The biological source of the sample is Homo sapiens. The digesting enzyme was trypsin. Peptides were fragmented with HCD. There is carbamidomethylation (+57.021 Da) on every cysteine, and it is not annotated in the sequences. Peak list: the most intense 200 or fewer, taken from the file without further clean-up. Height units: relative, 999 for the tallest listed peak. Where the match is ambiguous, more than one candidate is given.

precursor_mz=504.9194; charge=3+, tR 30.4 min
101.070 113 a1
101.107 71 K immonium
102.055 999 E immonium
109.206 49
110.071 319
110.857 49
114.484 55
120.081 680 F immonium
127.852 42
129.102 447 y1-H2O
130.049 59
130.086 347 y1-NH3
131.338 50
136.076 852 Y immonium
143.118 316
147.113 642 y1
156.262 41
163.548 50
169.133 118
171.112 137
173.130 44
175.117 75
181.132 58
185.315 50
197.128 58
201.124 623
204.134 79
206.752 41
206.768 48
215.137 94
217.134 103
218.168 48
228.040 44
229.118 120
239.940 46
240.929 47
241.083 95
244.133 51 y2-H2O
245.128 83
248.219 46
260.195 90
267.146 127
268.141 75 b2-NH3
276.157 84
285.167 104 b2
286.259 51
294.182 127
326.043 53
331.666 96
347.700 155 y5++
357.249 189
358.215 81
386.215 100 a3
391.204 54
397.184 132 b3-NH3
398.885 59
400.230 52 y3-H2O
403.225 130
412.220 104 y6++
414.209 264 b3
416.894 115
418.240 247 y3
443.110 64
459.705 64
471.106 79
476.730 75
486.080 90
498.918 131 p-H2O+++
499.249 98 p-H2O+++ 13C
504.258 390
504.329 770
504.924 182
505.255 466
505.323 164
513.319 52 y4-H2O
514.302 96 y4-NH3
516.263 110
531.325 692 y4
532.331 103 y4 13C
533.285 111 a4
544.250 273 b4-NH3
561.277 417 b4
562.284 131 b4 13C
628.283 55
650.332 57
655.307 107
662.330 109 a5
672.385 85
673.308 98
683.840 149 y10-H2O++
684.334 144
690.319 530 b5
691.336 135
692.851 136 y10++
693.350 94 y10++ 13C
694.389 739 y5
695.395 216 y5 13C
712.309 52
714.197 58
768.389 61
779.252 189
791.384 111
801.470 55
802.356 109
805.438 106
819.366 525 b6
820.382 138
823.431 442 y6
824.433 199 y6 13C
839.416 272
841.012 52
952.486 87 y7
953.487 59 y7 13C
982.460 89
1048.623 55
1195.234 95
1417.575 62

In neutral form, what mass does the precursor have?
Neutral mass: 1511.736 Da; formula: (m/z − 1.00728) × 3.

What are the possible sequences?
QREFEEYIRDK
Confidence: confident

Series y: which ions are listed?
y1, y3, y4, y5, y6, y7 and y10.

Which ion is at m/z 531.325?
m/z: 531.325 | Ion: y4 | Description: the last 4 residues (IRDK), charge 1+

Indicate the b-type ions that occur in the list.
b2, b3, b4, b5 and b6.